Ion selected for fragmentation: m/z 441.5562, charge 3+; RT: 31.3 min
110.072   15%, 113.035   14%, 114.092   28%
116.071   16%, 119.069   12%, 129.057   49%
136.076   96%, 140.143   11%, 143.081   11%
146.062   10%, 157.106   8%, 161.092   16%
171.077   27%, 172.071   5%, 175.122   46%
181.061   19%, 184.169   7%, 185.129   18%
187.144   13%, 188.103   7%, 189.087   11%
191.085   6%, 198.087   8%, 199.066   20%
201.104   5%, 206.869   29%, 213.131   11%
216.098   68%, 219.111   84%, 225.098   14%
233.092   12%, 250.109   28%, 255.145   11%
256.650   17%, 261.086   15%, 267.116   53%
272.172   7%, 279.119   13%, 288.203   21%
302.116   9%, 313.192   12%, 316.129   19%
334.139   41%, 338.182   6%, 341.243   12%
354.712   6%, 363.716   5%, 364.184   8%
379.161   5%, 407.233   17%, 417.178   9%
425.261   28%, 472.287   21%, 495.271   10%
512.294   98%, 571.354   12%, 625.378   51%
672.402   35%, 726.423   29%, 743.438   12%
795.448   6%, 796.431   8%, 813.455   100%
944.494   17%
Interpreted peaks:
110.072 → H immonium
136.076 → Y immonium
161.092 → internal ST-CO
171.077 → internal ST-H2O
188.103 → a2
189.087 → internal ST
198.087 → b2-H2O
216.098 → b2
225.098 → internal SH
256.650 → y4^2
288.203 → y2
313.192 → y5^2
338.182 → internal LSH
354.712 → y6-H2O^2
363.716 → y6^2
379.161 → b3
407.233 → y7^2
425.261 → y3
495.271 → y4-NH3
512.294 → y4
625.378 → y5
726.423 → y6
795.448 → y7-H2O
796.431 → y7-NH3
813.455 → y7
944.494 → y8
Candidates:
1) TNYMSTLSHLR (prob. 99%)
Modifications: none
Mass error: +1.4 ppm
Bond coverage: 8 of 10
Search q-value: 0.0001
Neutral mass: 1321.647 Da
Order not fixed by the main ion series: T1-N2, L10-R11

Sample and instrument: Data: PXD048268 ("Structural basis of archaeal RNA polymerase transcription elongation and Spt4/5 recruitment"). Species: Pyrococcus furiosus. Recorded for this sample: material: His-tag affinity eluate from cell lysate; genotype: His-tagged rpoD (RNA polymerase subunit D); treatment: pulldown bait: His-tagged RNA polymerase; time: 12 hours growth; medium: half-strength SME with yeast extract, peptone, pyruvate; setting: 95 °C, anaerobic. The protease here was trypsin. Run on Q Exactive HF.